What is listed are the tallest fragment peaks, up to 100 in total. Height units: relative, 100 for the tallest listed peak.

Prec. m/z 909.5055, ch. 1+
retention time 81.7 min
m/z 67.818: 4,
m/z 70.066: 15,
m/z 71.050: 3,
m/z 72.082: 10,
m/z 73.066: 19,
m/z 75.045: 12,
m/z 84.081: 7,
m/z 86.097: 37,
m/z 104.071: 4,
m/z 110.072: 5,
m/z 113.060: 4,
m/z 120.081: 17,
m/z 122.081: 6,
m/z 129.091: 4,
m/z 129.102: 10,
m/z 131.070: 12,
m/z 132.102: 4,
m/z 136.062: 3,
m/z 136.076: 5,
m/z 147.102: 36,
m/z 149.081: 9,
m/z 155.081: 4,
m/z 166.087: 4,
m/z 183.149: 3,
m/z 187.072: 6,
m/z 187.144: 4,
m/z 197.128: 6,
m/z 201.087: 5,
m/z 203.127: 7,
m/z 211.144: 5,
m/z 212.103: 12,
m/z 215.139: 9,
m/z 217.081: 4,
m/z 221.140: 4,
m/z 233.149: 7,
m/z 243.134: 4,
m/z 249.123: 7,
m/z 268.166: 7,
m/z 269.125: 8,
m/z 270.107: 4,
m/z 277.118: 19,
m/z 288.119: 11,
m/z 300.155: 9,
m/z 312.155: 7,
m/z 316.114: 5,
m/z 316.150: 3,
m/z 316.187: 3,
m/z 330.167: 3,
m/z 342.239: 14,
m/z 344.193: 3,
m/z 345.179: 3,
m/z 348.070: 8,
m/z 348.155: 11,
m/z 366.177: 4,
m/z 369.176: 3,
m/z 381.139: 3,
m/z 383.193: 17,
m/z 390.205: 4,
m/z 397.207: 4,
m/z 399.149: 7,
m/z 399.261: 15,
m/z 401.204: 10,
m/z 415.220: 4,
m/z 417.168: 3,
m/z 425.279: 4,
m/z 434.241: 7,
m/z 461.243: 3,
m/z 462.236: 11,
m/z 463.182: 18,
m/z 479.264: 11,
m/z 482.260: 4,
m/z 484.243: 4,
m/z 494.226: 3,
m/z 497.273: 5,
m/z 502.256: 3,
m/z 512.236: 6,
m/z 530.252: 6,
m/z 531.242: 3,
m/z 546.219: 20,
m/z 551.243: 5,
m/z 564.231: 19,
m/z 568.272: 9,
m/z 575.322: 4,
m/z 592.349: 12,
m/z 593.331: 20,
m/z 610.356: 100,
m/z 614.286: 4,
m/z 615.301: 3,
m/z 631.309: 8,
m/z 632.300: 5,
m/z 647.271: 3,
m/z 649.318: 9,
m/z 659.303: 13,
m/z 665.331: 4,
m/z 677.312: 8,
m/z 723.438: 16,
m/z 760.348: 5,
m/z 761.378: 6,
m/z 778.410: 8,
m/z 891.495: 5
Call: GELPNGPLL
Match confidence: 99%
Precursor mass error: +1.6 ppm | Intensity explained: 35% | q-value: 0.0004 | From protein: Tubby-related protein 4 (TULP4, Q9NRJ4) | Protein positions: 311-319 | Organism: Homo sapiens
Assignments: 132.102 y1, 342.239 y3, 399.261 y4, 610.356 y6, 723.438 y7, 187.072 b2, 300.155 b3, 397.207 b4, 568.272 b6, 665.331 b7, 778.410 b8, 593.331 y6-NH3, 494.226 b5-NH3, 551.243 b6-NH3, 761.378 b8-NH3, 891.495 precursor-H2O, 268.166 internal GPL, 269.125 internal PNG, 366.177 internal PNGP, 479.264 internal PNGPL, 70.066 Imm-P, 86.097 Imm-L/I

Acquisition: Species: Homo sapiens. Sample details: strain: HMy2.C1R transfected with HLA-B*40:02; material: B lymphoblastoid cells; extract: HLA class I-bound peptides (W6/32 immunoaffinity, acid elution). The peptides were analyzed without enzymatic digestion. Recorded with HCD fragmentation (instrument: Q Exactive).